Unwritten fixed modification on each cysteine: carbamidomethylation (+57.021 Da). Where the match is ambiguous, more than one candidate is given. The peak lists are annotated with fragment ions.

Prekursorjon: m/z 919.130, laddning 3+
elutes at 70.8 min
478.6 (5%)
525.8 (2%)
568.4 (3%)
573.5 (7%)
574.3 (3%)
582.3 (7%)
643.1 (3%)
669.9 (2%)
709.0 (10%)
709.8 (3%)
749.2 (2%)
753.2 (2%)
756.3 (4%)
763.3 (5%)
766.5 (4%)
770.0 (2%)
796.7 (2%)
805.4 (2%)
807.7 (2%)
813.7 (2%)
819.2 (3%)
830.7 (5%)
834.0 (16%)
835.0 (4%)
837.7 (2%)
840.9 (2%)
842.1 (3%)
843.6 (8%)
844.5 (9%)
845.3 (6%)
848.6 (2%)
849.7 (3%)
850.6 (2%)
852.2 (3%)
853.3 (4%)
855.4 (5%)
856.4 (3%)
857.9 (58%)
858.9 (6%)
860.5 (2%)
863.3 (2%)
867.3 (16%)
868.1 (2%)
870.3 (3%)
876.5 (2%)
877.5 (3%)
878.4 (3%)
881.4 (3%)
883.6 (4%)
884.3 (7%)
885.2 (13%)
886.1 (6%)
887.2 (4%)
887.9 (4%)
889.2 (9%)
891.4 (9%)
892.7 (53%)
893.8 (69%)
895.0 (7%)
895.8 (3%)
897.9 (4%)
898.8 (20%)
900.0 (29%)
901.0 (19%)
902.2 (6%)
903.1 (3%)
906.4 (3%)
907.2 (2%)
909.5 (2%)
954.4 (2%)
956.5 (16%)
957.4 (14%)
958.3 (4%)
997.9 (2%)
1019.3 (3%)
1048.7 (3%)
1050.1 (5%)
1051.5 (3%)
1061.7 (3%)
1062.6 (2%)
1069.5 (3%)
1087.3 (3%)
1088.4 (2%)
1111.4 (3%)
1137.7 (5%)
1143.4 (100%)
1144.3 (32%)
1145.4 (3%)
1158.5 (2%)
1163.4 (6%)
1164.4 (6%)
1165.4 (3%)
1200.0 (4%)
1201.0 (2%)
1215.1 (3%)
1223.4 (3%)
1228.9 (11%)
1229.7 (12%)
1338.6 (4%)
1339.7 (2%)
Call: unassigned

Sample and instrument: Proteins were proteolysed with trypsin. Fragmentation type: CID. MS2 resolution: low (0.5 m/z tolerance).